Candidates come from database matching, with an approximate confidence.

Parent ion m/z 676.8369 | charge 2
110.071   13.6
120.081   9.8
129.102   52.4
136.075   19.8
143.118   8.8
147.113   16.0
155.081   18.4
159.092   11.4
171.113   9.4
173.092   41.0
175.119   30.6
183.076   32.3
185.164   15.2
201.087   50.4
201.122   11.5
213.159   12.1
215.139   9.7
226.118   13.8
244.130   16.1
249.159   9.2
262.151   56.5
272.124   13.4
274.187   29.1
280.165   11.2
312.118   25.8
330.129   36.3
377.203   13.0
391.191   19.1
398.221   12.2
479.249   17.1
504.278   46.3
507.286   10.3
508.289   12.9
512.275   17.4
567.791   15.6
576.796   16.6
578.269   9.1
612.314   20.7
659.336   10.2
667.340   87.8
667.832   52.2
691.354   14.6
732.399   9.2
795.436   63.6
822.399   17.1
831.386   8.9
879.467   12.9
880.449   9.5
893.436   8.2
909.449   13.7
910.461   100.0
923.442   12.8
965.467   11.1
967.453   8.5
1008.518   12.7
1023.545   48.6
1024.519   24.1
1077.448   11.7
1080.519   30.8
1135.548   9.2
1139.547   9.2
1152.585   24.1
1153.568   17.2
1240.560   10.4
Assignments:
175.119  y(1)
262.151  y(2)
391.191  y(3)
504.278  y(4)
667.340  y(5)
795.436  y(6)
398.221  y(6)++
910.461  y(7)
1023.545  y(8)
512.275  y(8)++
1152.585  y(9)
576.796  y(9)++
612.314  y(10)++
201.087  b(2)
330.129  b(3)
893.436  y(7)-NH3
567.791  y(9)-H2O++
183.076  b(2)-H2O
312.118  b(3)-H2O
831.386  b(7)-H2O
173.092  a(2)
667.832  prec-H2O++
244.130  int(DK)
136.075  Imm-Y
Possible identities: {"EAELDKYLESR": "99%"}
Formula: C58H93N15O22
Calculated mass: 1351.6620 Da
Intensity explained: 60%
Bonds covered: 10 of 10
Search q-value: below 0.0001
Source protein: Protein phosphatase 1A (Ppm1a, P49443)
Taxon: Mus musculus
Neutral mass: 1351.659 Da
Order not shown by the fragments: none

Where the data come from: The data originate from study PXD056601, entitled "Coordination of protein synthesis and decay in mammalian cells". The origin of the sample is Mus musculus. The proteins were cleaved with trypsin. Which instrument and fragmentation? Orbitrap Exploris 480 and HCD.